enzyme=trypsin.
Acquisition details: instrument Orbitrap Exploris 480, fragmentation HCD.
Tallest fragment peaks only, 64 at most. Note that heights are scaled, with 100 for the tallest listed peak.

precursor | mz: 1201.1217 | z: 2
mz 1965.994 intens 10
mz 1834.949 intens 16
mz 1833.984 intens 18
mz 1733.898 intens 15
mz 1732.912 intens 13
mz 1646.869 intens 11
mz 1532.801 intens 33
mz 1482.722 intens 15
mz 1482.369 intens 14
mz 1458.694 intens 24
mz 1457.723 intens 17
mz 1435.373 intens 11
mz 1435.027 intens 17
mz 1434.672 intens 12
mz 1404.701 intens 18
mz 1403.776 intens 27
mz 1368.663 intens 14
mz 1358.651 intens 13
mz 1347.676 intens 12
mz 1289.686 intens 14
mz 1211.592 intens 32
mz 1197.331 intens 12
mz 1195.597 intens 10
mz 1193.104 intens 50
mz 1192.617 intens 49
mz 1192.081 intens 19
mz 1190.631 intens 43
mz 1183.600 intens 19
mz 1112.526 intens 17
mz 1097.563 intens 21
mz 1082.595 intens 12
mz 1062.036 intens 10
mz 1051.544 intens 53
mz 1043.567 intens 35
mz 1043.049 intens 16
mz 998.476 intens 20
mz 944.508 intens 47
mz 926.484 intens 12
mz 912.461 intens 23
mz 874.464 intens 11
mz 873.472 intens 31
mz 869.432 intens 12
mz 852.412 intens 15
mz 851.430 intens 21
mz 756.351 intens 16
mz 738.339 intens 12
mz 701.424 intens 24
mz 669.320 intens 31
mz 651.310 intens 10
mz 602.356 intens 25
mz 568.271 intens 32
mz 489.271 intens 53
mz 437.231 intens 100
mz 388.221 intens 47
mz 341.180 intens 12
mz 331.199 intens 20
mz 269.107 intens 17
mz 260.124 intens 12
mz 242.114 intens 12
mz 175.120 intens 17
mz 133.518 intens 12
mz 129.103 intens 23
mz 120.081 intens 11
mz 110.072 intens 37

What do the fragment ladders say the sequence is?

The precursor, m/z 1201.1217 with charge state 2+, has neutral mass 2400.229 Da.

y ladder (C-terminus first), start = water + proton (19.018):
y(n) 331.199: +312.181 = residues left unassigned
y(n) 388.221: +57.022 = G
y(n) 489.271: +101.050 = T
y(n) 602.356: +113.085 = L/I
y(n) 701.424: +99.068 = V
y(n) 873.472: +172.048 = a gap consistent with D + G
y(n) 944.508: +71.036 = A
y(n) 1043.567: +99.059 = V
y(n) 1190.631: +147.064 = F
y(n) 1532.801: +342.170 = a gap consistent with R + W
y(n) 1732.912: +200.111 = a gap consistent with L/I + S, or T + V
MH+ exceeds the last y ion by 668.32, corresponding to residues left unassigned

b series, read from the N-terminus, starting from a proton (1.007):
b(n) 437.231: +436.224 = residues left unassigned
b(n) 568.271: +131.040 = M
b(n) 669.320: +101.049 = T
b(n) 756.351: +87.031 = S
b(n) 869.432: +113.081 = L/I
b(n) 998.476: +129.044 = E
b(n) 1112.526: +114.050 = N
b(n) 1211.592: +99.066 = V
b(n) 1358.651: +147.059 = F
b(n) 1457.723: +99.072 = V

The steps fix (436.224 Da)MTSLENVFVA(172.048 Da)VLTG(312.181 Da), where a mass stands for residues that they leave open. Read L as L or I.

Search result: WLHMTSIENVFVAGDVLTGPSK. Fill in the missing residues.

436.224 Da is WLH, whose residues add up to 436.222.
172.048 Da is GD, whose residues add up to 172.048.
312.181 Da is PSK, whose residues add up to 312.180.
Peptide mass: 2400.215 Da (calculated).

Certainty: 0.99
Annotated peaks: 331.199 = y3 +PSK; 388.221 = y4 +G; 489.271 = y5 +T; 602.356 = y6 +L; 701.424 = y7 +V; 873.472 = y9 +GD; 944.508 = y10 +A; 1043.567 = y11 +V; 1190.631 = y12 +F; 1403.776 = y14 +NV; 1532.801 = y15 +E; 1732.912 = y17 +SI; 1833.984 = y18 +T; 1051.544 = y20++ +HM; 437.231 = b3 +WLH; 568.271 = b4 +M; 669.320 = b5 +T; 756.351 = b6 +S; 869.432 = b7 +I; 998.476 = b8 +E; 1112.526 = b9 +N; 1211.592 = b10 +V; 1358.651 = b11 +F; 1457.723 = b12 +V; 129.103 = y1-H2O; 926.484 = y10-H2O; 651.310 = b5-H2O; 738.339 = b6-H2O; 851.430 = b7-H2O; 1183.600 = a10; 1192.617 = parent-NH3++; 242.114 = internal GPS; 269.107 = internal HM; 110.072 = imm. H; 120.081 = imm. F